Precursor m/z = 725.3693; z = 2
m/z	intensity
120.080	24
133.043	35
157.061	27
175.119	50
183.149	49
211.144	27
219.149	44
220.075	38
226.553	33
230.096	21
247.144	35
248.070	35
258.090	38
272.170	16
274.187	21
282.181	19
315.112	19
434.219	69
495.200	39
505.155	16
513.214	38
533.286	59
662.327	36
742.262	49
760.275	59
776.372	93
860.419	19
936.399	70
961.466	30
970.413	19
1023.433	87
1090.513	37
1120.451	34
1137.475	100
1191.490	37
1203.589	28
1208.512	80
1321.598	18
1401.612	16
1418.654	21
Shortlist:
  FVIETNAGNTVRE	0.90
Chemical formula: C62H100N18O22; Mass error: -1.3 ppm; Bond coverage: 4 of 12; Source protein: ABC-type dipeptide transport system, periplasmic component (Ferpe_1837, H9UEE5); Residues: 404-416; Protein's organism: Fervidobacterium pennivorans; Cleavage: one end was not made by the enzyme
Fragment ions: 120.080 is imm F, 219.149 is a2, 247.144 is b2, 860.419 is y8, 961.466 is y9, 1090.513 is y10, 1203.589 is y11

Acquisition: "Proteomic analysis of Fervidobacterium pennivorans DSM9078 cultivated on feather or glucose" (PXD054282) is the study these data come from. Material from Fervidobacterium pennivorans DSM 9078 was analysed. Sample conditions: strain: DSM 9078; genome: CP003260. Proteolytic enzyme: trypsin. Instrument of acquisition: Orbitrap Exploris 480.